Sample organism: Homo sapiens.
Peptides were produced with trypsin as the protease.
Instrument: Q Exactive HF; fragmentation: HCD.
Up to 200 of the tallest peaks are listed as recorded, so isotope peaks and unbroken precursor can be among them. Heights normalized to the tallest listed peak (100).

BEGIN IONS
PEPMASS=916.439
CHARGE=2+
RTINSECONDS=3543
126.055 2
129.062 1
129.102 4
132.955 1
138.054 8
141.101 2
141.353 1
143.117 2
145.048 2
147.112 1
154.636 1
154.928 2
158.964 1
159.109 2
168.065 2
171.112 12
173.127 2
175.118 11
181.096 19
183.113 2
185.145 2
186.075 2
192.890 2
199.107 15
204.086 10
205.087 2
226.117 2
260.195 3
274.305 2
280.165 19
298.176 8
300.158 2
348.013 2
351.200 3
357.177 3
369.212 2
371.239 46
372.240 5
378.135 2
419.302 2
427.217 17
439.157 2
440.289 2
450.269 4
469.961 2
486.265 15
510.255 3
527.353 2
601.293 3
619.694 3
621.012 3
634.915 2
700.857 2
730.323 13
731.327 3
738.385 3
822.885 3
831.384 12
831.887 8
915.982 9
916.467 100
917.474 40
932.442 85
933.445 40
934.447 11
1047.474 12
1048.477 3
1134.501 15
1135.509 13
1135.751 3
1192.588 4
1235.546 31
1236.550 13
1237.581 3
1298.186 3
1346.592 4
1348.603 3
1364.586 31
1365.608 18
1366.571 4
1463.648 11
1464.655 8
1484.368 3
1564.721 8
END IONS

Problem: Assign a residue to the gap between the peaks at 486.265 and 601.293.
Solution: Taking the difference yields 115.028, in agreement with aspartate (D), residue mass 115.027.

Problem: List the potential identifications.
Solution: VAPTVETSDPYADDPVR (near certain)

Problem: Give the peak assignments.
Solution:
  143.117 a2
  171.112 b2
  175.118 y1
  181.096 PT-H2O internal
  199.107 PT internal
  280.165 PTV-H2O internal
  298.176 PTV internal
  351.200 b4-H2O
  369.212 b4
  371.239 y3
  372.240 y3 M+1
  427.217 PTVE internal
  450.269 b5-H2O
  486.265 y4
  601.293 y5
  831.384 y15++
  831.887 y15++ M+1
  932.442 y8
  933.445 y8 M+1
  934.447 y8 M+2
  1047.474 y9
  1048.477 y9 M+1
  1134.501 y10
  1135.509 y10 M+1
  1235.546 y11
  1236.550 y11 M+1
  1346.592 b13
  1364.586 y12
  1463.648 y13
  1464.655 y13 M+1
  1564.721 y14

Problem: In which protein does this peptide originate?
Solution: Sulfite oxidase, mitochondrial (SUOX, P51687), residues 166 to 182.

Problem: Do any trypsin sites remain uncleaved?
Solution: Zero.

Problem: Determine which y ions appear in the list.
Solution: y1, y3, y4, y5, y8, y9, y10, y11, y12, y13, y14 and y15.